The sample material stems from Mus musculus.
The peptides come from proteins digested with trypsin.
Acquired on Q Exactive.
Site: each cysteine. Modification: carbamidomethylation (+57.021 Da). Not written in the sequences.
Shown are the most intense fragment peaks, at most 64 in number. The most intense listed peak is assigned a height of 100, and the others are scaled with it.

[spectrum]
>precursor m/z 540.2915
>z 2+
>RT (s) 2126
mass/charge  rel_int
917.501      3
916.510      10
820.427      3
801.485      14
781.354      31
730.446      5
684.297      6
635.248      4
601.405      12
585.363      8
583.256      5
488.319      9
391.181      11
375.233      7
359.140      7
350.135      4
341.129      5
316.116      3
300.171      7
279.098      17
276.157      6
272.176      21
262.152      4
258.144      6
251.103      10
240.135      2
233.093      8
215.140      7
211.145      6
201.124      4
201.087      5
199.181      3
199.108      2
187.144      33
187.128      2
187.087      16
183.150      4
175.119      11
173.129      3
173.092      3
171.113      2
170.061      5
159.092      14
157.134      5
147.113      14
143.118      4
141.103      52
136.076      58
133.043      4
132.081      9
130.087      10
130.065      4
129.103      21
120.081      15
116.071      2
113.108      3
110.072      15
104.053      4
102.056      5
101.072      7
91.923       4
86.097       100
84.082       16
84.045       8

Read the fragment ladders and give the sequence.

The precursor is at m/z 540.2915, its charge is 2+, and its neutral mass is 1078.568 Da.

y series (read from the C-terminus; start 19.018, water plus a proton):
y1 175.119: +156.101 = R
y2 262.152: +87.033 = S
y3 375.233: +113.081 = L/I
y4 488.319: +113.086 = L/I
y5 601.405: +113.086 = L/I
y6 730.446: +129.041 = E
y7 801.485: +71.039 = A
y8 916.510: +115.025 = D
Difference between MH+ and the last y ion: 163.07 = Y

With a proton (1.007) as the starting point, the b ladder from the N-terminus reads:
b2 279.098: +278.091 = a gap (could be D + Y, or F + M, or M + M(+15.99), in either order)
b3 350.135: +71.037 = A

The sequence assigned to this spectrum is YDAEILLSR, and its computed mass is 1078.566 Da. Telling L from I takes more than these masses.

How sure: 99%
Peak labels: 175.119 = y1+, 262.152 = y2+, 375.233 = y3+, 488.319 = y4+, 601.405 = y5+, 730.446 = y6+, 801.485 = y7+, 916.510 = y8+, 279.098 = b2+, 350.135 = b3+, 251.103 = a2+, 316.116 = int(DAE), 84.045 = imm. E-H2O, 86.097 = imm. L/I, 102.056 = imm. E, 136.076 = imm. Y